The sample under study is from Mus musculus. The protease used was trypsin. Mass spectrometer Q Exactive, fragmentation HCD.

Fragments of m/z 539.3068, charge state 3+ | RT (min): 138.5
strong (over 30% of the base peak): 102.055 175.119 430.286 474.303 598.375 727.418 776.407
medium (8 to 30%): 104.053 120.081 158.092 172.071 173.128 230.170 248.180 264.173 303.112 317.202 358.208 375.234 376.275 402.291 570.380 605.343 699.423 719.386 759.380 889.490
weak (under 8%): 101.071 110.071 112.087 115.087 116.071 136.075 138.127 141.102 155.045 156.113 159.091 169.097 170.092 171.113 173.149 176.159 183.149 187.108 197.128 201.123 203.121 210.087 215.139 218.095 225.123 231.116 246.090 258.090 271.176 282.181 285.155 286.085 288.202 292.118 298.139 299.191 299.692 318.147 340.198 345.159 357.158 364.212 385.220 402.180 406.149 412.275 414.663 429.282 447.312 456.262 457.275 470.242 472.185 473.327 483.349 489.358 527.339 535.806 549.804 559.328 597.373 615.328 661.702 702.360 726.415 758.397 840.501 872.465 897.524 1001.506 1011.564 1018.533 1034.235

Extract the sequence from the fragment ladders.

For the precursor at m/z 539.3068 in charge state 3+, the neutral mass is 1614.899 Da.

y-ion series, C-terminus onward, starting at 19.018 (water plus a proton):
y1 175.119: +156.101 = R
y2 288.202: +113.083 = L/I
y3 375.234: +87.032 = S
y4 474.303: +99.069 = V
y5 605.343: +131.040 = M
y6 719.386: +114.043 = N
y7 776.407: +57.021 = G
y8 889.490: +113.083 = L/I
y9 1018.533: +129.043 = E
Intact peptide (MH+) less the final y ion: 597.37 = an open gap

The b-ion series, read from the N-terminus, with a start of 1.007 (one proton):
b1 317.202: +316.195 = S with the terminal +229.16
b2 430.286: +113.084 = L/I
b3 527.339: +97.053 = P
b4 598.375: +71.036 = A
b5 727.418: +129.043 = E
b6 840.501: +113.083 = L/I
b7 897.524: +57.023 = G
b8 1011.564: +114.040 = N

The peptide in the match is [+229.1629]-SLPAELGNMVSLR, at 1614.897 Da by calculation. Note that the steps do not separate L from I.

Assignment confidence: 0.99
Labelled peaks: b2 = 430.29; b5 = 727.42; b4 = 598.38; y7 = 776.41; y1 = 175.12; y4 = 474.30; immonium E = 102.06; y3 = 375.23; b1 = 317.20; a5 = 699.42; cleaved tag = 230.17; y6 = 719.39; a2 = 402.29; a4 = 570.38; y5 = 605.34; y7-NH3 = 759.38; internal-GN = 172.07; y8 = 889.49; immonium M = 104.05; internal-GNM = 303.11; y1-NH3 = 158.09; internal-SL-CO = 173.13; y3-NH3 = 358.21; internal-SL = 201.12; y2-NH3 = 271.18; y2 = 288.20; b3 = 527.34; internal-PAE = 298.14; b2-H2O = 412.28; internal-LGN = 285.16; internal-PA = 169.10; internal-NM-CO = 218.10; internal-NM = 246.09; b7 = 897.52; y8-NH3 = 872.47; internal-LG = 171.11; b8 = 1011.56; y6-NH3 = 702.36; internal-MV-CO = 203.12; immonium R-NH3 = 112.09; b6 = 840.50; y9 = 1018.53; internal-PA-CO = 141.10; internal-NMV = 345.16; y9-NH3 = 1001.51; y4-NH3 = 457.28; internal-VS = 187.11; y7-H2O = 758.40; internal-MV = 231.12; internal-LPA = 282.18; internal-MVS = 318.15; internal-GNMV = 402.18